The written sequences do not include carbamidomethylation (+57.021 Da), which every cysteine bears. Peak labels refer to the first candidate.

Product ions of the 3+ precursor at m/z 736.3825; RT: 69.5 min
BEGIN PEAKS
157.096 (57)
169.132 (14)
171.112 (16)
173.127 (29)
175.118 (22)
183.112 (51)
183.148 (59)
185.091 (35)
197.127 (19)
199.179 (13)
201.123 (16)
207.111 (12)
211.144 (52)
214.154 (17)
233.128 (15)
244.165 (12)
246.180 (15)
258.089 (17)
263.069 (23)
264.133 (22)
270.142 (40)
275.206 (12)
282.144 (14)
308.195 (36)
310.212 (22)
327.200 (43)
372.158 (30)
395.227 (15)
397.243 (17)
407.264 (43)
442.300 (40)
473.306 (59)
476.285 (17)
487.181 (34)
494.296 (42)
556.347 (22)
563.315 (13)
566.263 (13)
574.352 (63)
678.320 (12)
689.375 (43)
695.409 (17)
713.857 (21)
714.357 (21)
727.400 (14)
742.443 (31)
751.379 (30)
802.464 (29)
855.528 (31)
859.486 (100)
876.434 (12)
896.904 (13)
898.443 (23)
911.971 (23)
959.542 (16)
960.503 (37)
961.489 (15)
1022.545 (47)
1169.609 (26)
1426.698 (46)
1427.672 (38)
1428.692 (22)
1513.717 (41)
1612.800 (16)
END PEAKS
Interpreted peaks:
  275.206 y2
  473.306 y4
  574.352 y5
  689.375 y6
  802.464 y7
  859.486 y8
  1022.545 y9
  1169.609 y10
  1426.698 y12
  713.857 y12++
  1513.717 y13
  1612.800 y14
  911.971 y16++
  960.503 y17++
  201.123 b2
  556.347 y5-H2O
  183.112 b2-H2O
  270.142 b3-H2O
  173.127 a2
  264.133 internal-SPP-H2O
  282.144 internal-SPP
  308.195 internal-PPI
  310.212 internal-PIV
  327.200 internal-PTK
  395.227 internal-SPPI
  397.243 internal-PIVS
  407.264 internal-PPIV
  494.296 internal-PPIVS
  714.357 y12++ iso1
Leading candidate: ISSPPIVSPCFYGIDTPTKK (confidence 99%)
Chemical formula: C101H159N23O30S; Explained intensity: 55%; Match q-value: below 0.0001; Measured neutral mass: 2206.126 Da; Residues whose order the peaks leave open: I1-S2, P5-I6, P9-C10, P17-T18

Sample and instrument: The sample was taken from Nitrospira moscoviensis. Sample conditions: run type: fraction series; strain: M-1; genome: NZ_CP011801.1; material: cells; medium: NOB mineral salts medium with nitrite; setting: membrane bioreactor, steady state; extract: soluble protein fraction, high pH reversed-phase fractionated; fraction: high pH fraction 6. Digestion was done with trypsin. The measurements were made on Q Exactive.